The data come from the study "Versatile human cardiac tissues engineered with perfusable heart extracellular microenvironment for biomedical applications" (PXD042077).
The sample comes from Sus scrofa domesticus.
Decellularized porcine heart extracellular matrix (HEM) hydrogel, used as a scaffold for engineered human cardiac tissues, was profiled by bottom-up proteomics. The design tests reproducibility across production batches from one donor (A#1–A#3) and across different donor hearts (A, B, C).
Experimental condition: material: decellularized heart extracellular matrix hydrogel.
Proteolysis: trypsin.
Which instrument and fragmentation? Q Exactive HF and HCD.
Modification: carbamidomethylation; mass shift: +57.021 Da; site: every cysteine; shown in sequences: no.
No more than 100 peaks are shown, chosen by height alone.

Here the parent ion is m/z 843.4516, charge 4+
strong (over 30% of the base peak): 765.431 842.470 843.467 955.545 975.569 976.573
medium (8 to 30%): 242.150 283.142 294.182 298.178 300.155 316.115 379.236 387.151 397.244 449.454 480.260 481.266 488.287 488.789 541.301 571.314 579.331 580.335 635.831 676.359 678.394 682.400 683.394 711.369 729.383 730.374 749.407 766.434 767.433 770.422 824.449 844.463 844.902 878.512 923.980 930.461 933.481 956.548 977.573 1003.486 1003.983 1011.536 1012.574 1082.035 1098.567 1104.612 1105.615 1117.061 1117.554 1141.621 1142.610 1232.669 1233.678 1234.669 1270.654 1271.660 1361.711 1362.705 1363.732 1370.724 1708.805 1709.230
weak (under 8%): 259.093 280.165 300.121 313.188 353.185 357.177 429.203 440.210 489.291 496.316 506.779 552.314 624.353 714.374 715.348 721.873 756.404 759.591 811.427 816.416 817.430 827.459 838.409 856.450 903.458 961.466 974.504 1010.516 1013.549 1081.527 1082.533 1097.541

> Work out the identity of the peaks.
294.182: y2
480.260: y3
579.331: y4
678.394: y5
765.431: y6
878.512: y7
975.569: y8
488.287: y8++
1104.612: y9
1232.669: y11
1361.711: y12
811.427: y30++++
313.188: b3
541.301: b5
729.383: b7
955.545: b9
1012.574: b10
1141.621: b11
571.314: b11++
1270.654: b12
635.831: b12++
749.407: b14++
1098.567: b21++
1363.732: y25-NH3++
711.369: b7-H2O
824.449: b8-H2O
676.359: b13-H2O++
242.150: int(QL)
259.093: int(EE)
280.165: int(PIS-H2O)
298.178: int(PIS)
300.121: int(PSD)
300.155: int(IGE)
316.115: int(GEE)
357.177: int(EVQ)
387.151: int(EGAE)
397.244: int(PISV)
496.316: int(PISVV)
481.266: y3 iso1
488.789: y8++ iso1
489.291: y8++ iso2
580.335: y4 iso1
766.434: y6 iso1
767.433: y6 iso2
956.548: b9 iso1
976.573: y8 iso1
977.573: y8 iso2
1105.615: y9 iso1
1233.678: y11 iso1
1271.660: b12 iso1
1362.705: y12 iso1

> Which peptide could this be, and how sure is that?
  KPSDISTIIGEEVQLQATVEGAEPISVVWFK (99%)